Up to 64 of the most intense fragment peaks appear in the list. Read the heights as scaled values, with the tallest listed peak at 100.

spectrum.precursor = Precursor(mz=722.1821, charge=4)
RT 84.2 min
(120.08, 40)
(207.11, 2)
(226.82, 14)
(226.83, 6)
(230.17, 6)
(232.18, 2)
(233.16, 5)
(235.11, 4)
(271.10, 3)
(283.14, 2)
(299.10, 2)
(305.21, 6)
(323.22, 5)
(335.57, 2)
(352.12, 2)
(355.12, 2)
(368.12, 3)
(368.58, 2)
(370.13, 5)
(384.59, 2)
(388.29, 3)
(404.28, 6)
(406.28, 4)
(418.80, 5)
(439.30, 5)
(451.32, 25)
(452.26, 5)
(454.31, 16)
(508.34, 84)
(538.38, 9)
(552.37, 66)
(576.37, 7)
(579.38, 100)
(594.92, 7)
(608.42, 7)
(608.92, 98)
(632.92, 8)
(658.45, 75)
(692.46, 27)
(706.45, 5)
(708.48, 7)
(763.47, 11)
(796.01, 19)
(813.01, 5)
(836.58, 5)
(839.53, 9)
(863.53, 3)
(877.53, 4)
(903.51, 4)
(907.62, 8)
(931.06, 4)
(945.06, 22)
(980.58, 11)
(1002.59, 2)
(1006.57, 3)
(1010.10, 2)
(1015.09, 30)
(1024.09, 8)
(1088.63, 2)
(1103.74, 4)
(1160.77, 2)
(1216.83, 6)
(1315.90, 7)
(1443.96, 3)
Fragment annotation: y1 at 451.32 | y2 at 508.34 | y3 at 579.38 | y4 at 692.46 | y5 at 839.53 | b1 at 404.28 | b2 at 836.58 | b2²⁺ at 418.80 | b3 at 907.62 | b3²⁺ at 454.31 | b5 at 1103.74 | b5²⁺ at 552.37 | b6 at 1216.83 | b6²⁺ at 608.92 | b7 at 1315.90 | b7²⁺ at 658.45 | b8 at 1443.96 | b9²⁺ at 796.01 | b13²⁺ at 945.06 | b14²⁺ at 980.58 | b15²⁺ at 1024.09 | b15-H2O²⁺ at 1015.09 | b16-H2O²⁺ at 1088.63 | FS-CO internal at 207.11 | FS internal at 235.11 | SN(-17.03)GG internal at 299.10 | imm F at 120.08 | whole tag at 305.21
ID: (+304.21)-VK(+304.21)APVIVQFSN(-17.03)GGASFIAGK(+304.21)
Reliability: moderate, 70%

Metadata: Proteolytic enzyme: trypsin. Instrument of acquisition: Orbitrap Fusion Lumos.